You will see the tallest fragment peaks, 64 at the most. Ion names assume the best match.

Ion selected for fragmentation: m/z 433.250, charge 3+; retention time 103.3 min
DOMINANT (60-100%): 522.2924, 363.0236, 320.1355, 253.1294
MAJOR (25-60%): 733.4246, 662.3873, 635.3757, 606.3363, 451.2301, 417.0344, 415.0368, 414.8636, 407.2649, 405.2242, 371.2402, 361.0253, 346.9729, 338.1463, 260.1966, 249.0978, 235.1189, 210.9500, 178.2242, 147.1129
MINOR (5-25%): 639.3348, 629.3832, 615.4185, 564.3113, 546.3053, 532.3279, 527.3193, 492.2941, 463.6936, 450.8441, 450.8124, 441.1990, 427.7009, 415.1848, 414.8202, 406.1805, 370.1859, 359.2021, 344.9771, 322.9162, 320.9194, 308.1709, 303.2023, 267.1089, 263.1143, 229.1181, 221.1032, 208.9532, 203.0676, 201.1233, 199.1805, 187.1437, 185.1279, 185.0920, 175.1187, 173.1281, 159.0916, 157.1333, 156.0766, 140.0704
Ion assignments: 156.0766 y1, 253.1294 y2, 308.1709 b3, 492.2941 b5, 606.3363 b6, 235.1189 y2-18
Rank 1: AVHLANLNLVPH
Posterior probability: 0.80
Precursor neutral mass: 1296.728 Da

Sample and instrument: Sample source (organism): Mus musculus. The sample: strain: TSGFP trophoblast stem cell line; material: trophoblast stem cells; genotype: Tbl1x-3xFlag overexpression; treatment: PD0325901; dose: 3 µM; extract: anti-FLAG co-immunoprecipitation of nuclear extract, on-bead digest; method: Orbitrap Fusion Lumos. Digestion protease: trypsin. Note that fragmentation was by HCD.